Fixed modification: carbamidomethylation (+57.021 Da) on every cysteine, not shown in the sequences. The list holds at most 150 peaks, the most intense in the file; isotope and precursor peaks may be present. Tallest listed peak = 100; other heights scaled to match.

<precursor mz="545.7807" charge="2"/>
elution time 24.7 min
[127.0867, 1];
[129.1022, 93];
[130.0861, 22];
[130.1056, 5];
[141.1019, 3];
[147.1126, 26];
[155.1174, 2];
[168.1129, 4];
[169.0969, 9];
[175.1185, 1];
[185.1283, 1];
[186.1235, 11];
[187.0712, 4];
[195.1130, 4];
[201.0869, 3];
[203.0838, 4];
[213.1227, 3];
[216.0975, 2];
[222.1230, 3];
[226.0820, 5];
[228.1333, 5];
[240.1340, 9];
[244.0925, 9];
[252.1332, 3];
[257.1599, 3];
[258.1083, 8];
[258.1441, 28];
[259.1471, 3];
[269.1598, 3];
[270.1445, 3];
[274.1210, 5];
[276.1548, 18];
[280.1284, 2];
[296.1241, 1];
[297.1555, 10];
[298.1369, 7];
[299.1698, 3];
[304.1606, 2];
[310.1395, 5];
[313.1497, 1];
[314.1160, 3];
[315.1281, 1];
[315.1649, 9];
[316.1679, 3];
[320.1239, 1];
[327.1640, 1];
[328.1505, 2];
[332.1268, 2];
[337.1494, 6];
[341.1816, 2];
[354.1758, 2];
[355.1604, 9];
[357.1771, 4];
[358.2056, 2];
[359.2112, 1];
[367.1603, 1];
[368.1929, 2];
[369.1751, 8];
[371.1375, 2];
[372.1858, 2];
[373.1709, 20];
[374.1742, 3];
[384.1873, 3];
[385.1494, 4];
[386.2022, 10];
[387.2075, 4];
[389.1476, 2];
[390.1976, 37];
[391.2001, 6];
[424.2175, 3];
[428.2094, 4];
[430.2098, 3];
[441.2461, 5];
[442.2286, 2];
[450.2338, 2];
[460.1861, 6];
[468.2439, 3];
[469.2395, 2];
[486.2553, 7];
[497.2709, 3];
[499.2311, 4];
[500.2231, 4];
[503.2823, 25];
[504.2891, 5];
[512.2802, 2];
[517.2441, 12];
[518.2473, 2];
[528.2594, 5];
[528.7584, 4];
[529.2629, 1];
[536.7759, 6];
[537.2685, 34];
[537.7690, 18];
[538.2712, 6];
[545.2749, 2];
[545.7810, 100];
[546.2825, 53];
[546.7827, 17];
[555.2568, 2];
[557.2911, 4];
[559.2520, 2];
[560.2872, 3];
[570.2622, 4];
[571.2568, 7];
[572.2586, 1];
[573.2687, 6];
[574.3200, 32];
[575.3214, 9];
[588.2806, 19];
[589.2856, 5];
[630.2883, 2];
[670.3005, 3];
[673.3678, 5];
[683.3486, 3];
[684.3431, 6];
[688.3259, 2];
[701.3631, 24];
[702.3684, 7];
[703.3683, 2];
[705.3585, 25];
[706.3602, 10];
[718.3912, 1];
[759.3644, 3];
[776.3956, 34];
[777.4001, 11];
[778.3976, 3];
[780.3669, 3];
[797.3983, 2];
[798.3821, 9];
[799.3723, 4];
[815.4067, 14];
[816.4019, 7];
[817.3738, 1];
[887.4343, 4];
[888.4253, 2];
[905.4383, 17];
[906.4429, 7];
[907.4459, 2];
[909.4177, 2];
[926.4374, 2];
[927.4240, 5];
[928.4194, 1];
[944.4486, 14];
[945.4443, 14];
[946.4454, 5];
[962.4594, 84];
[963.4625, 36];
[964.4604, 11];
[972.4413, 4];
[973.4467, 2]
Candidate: KGEAMALNEK - high, 99%
Modifications: none
Chemical formula: C45H79N13O16S
Mass error: -1.8 ppm
Intensity explained: 86%
Bond coverage: 9 of 9
Matched peaks: 147.1126 y1, 276.1548 y2, 390.1976 y3, 503.2823 y4, 574.3200 y5, 705.3585 y6, 776.3956 y7, 905.4383 y8, 962.4594 y9, 186.1235 b2, 315.1649 b3, 386.2022 b4, 517.2441 b5, 588.2806 b6, 701.3631 b7, 815.4067 b8, 944.4486 b9, 129.1022 y1-18, 130.0861 y1-17, 258.1441 y2-18, 372.1858 y3-18, 373.1709 y3-17, 486.2553 y4-17, 557.2911 y5-17, 688.3259 y6-17, 759.3644 y7-17, 887.4343 y8-18, 168.1129 b2-18, 169.0969 b2-17, 297.1555 b3-18, 298.1369 b3-17, 368.1929 b4-18, 369.1751 b4-17, 499.2311 b5-18, 571.2568 b6-17, 683.3486 b7-18, 684.3431 b7-17, 797.3983 b8-18, 798.3821 b8-17, 926.4374 b9-18, 927.4240 b9-17, 358.2056 a4, 560.2872 a6, 673.3678 a7, 536.7759 precursor-18^2, 537.2685 precursor-17^2, 545.7810 precursor^2, 185.1283 internal AL, 187.0712 internal GE, 201.0869 internal EA, 203.0838 internal AM, 216.0975 internal NE-28, 226.0820 internal NE-18, 228.1333 internal LN, 244.0925 internal NE, 258.1083 internal GEA, 274.1210 internal AMA, 299.1698 internal ALN, 314.1160 internal EAM-18, 316.1679 internal MAL, 332.1268 internal EAM, 357.1771 internal LNE, 387.2075 internal AMAL, 389.1476 internal GEAM, 430.2098 internal MALN, 130.1056 y1-18 M+1, 259.1471 y2-18 M+1, 359.2112 a4 M+1, 374.1742 y3-17 M+1, 391.2001 y3 M+1, 504.2891 y4 M+1, 518.2473 b5 M+1, 537.7690 precursor-17^2 M+1, 538.2712 precursor-17^2 M+2, 546.2825 precursor^2 M+1, 546.7827 precursor^2 M+2, 572.2586 b6-17 M+1, 575.3214 y5 M+1, 589.2856 b6 M+1, 702.3684 b7 M+1, 703.3683 b7 M+2, 706.3602 y6 M+1, 777.4001 y7 M+1, 778.3976 y7 M+2, 906.4429 y8 M+1, 907.4459 y8 M+2, 928.4194 b9-17 M+1, 945.4443 b9 M+1, 946.4454 b9 M+2, 963.4625 y9 M+1, 964.4604 y9 M+2

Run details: The sample is from Homo sapiens. Proteins were cut into peptides with trypsin. MS/MS fragmentation: HCD.